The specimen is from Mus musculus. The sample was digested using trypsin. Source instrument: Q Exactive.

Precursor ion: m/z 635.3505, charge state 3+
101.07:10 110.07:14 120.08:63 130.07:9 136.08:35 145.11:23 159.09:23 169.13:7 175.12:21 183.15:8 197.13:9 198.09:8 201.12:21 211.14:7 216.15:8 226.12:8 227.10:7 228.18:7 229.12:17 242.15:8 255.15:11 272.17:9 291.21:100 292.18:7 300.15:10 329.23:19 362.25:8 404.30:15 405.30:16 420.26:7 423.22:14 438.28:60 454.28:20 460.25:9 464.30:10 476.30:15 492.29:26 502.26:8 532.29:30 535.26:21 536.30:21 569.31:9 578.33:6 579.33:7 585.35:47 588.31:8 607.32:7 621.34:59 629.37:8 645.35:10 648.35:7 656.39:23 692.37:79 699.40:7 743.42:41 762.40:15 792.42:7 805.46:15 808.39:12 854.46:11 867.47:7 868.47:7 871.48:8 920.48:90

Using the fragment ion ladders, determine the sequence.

The neutral mass of the precursor (m/z 635.3505, 3+) is 1903.030 Da.

In the y series, reading runs from the C-terminus and begins at water plus a proton (19.018):
y1 291.21: +272.19 = K(+144.10)
y2 438.28: +147.07 = F
y3 585.35: +147.07 = F
y4 656.39: +71.04 = A
y5 743.42: +87.03 = S
y6 871.48: +128.06 = Q
Last y ion to whole peptide (MH+): 1032.56 = a gap that this step does not resolve

The b-ion series, read from the N-terminus, with a start of 1.007 (one proton):
b1 216.15: +215.14 = A with the terminal +144.10
b2 329.23: +113.08 = L/I
b3 492.29: +163.06 = Y
b4 621.34: +129.05 = E
b5 692.37: +71.03 = A
b6 805.46: +113.09 = L/I
b7 920.48: +115.02 = D

b 920.48 plus y 871.48 differs from the neutral mass plus two protons by 113.08 = L/I

Spectrum assigned to [iTRAQ4plex]-ALYEALDLQSAFFK[iTRAQ4plex] (calc. 1903.033 Da). Caveat: nothing in these steps tells L from I.

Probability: 99%
Ion assignments: 101.07: imm(Q) | 120.08: imm(F) | 136.08: imm(Y) | 145.11: intact tag | 201.12: internal LD-CO | 216.15: b1 | 229.12: internal LD | 242.15: internal LQ | 291.21: y1 | 300.15: internal ALD | 329.23: b2 | 438.28: y2 | 464.30: a3 | 492.29: b3 | 585.35: y3 | 621.34: b4 | 656.39: y4 | 692.37: b5 | 743.42: y5 | 805.46: b6 | 854.46: y6-NH3 | 871.48: y6 | 920.48: b7